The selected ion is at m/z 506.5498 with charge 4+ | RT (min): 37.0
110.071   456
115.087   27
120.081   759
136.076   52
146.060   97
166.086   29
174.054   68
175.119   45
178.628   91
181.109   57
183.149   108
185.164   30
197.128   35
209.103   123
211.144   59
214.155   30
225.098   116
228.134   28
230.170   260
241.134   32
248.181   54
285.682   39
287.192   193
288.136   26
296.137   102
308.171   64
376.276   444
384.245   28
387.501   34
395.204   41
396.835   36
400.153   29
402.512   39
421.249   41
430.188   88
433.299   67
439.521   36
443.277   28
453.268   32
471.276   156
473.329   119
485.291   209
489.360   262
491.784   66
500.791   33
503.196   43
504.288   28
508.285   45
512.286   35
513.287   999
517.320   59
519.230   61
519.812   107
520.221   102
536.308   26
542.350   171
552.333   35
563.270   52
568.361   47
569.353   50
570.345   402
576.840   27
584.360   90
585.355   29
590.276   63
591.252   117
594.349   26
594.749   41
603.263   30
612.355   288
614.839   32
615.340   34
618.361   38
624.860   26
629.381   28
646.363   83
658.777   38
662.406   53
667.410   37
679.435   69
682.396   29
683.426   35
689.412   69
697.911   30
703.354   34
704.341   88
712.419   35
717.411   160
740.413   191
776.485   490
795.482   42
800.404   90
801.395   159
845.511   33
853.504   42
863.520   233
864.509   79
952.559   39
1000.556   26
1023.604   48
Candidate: [+229.1629]-GPEVQLVAHSPW[+3.9949]LK[+229.1629]
Assignment confidence: 0.90
Lower-ranked matches: none close
Modifications: a TMT 6/10/11-plex tag on the N-terminus, oxidation to kynurenine on W12 and a TMT 6/10/11-plex tag on K14; Theoretical neutral mass: 2022.1668 Da; Error: +1.6 ppm; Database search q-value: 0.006; Observed mass: 2022.170 Da; Residues whose order the peaks leave open: none
Labelled peaks:
* 376.276 = y1
* 489.360 = y2
* 679.435 = y3
* 776.485 = y4
* 863.520 = y5
* 500.791 = y6²⁺
* 536.308 = y7²⁺
* 471.276 = y10³⁺
* 287.192 = b1
* 384.245 = b2
* 513.287 = b3
* 612.355 = b4
* 740.413 = b5
* 853.504 = b6
* 952.559 = b7
* 1023.604 = b8
* 662.406 = y3-NH3
* 845.511 = y5-H2O
* 491.784 = y6-H2O²⁺
* 576.840 = y8-H2O²⁺
* 697.911 = y10-NH3²⁺
* 594.349 = b4-H2O
* 615.340 = b10-H2O²⁺
* 485.291 = a3
* 584.360 = a4
* 712.419 = a5
* 181.109 = int AH-CO
* 209.103 = int AH
* 225.098 = int HS
* 228.134 = int VQ
* 288.136 = int PW[+3.9949]
* 296.137 = int AHS
* 308.171 = int VAH
* 395.204 = int VAHS
* 110.071 = immonium H
* 230.170 = tag ion

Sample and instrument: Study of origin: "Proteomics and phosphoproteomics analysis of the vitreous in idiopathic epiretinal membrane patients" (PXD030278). Sample source (organism): Homo sapiens. The sample: material: vitreous humor. Cleavage enzyme: trypsin. Fragmentation was carried out by HCD, with Orbitrap Exploris 480 as the instrument.